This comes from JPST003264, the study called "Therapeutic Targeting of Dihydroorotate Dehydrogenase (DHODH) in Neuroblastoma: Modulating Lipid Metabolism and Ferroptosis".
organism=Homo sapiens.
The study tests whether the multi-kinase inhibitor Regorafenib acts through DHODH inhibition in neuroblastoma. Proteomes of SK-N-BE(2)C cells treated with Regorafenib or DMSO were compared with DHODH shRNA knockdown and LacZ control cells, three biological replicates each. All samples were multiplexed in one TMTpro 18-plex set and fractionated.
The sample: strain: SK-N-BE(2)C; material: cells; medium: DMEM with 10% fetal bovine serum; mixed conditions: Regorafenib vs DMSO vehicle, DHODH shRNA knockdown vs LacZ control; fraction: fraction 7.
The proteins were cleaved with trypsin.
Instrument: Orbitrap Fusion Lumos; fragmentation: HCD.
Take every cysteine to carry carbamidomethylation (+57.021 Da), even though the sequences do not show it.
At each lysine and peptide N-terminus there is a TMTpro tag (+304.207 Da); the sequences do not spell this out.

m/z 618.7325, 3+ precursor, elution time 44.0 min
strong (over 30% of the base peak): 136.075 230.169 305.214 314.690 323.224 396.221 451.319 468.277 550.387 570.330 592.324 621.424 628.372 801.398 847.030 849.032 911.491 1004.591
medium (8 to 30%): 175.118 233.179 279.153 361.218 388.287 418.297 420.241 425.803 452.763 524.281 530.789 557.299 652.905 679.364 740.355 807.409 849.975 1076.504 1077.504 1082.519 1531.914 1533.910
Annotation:
451.319 → y1
305.214 → intact tag
1004.591 → y6
550.387 → y2
418.297 → b1
425.803 → b2^2
652.905 → b6^2
Best hit: IKPVEEVK - 60% / KLPEEVVK - 40%
Another sequence also explains some of the peaks.